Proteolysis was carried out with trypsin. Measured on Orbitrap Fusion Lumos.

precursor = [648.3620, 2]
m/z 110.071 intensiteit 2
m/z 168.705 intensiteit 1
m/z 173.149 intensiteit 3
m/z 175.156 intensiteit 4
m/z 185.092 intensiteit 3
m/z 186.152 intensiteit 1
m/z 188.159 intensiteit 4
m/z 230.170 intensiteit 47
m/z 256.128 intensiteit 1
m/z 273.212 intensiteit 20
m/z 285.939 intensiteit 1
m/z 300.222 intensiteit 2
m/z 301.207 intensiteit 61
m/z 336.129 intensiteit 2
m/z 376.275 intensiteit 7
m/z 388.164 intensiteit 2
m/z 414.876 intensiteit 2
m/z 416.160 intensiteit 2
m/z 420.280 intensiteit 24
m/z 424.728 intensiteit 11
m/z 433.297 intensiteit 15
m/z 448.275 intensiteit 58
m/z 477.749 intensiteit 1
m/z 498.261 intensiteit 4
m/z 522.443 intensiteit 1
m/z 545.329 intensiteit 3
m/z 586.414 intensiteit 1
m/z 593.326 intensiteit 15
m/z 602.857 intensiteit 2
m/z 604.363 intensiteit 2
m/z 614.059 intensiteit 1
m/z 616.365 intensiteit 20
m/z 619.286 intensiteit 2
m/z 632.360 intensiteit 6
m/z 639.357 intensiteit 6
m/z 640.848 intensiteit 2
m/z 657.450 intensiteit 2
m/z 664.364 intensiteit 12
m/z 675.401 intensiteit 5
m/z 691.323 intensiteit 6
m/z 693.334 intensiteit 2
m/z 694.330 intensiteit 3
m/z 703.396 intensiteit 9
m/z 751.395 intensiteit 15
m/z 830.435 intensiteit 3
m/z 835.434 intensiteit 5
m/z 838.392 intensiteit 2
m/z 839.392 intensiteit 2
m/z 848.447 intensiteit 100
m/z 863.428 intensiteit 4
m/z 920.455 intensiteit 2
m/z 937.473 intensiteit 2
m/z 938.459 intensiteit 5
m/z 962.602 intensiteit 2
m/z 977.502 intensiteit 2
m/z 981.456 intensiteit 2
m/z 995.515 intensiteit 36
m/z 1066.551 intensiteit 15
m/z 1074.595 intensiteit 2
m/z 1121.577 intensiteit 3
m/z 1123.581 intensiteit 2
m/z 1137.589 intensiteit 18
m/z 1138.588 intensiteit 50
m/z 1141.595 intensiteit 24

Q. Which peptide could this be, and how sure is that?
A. (tmt)-AFPSAC(cam)GK(tmt) (very strong)

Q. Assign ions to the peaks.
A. {"376.275": "y1", "433.297": "y2", "593.326": "y3", "664.364": "y4", "751.395": "y5", "848.447": "y6", "424.728": "y6²⁺", "995.515": "y7", "498.261": "y7²⁺", "301.207": "b1", "448.275": "b2", "545.329": "b3", "632.360": "b4", "703.396": "b5", "863.428": "b6", "920.455": "b7", "830.435": "y6-H2O", "977.502": "y7-H2O", "273.212": "a1", "420.280": "a2", "604.363": "a4", "675.401": "a5", "835.434": "a6", "639.357": "precursor-H2O²⁺", "185.092": "internal-PS", "256.128": "internal-PSA", "416.160": "internal-PSAC(cam)", "230.170": "whole tag"}

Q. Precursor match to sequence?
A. The error is -1.1 ppm relative to the theoretical m/z of 648.3627.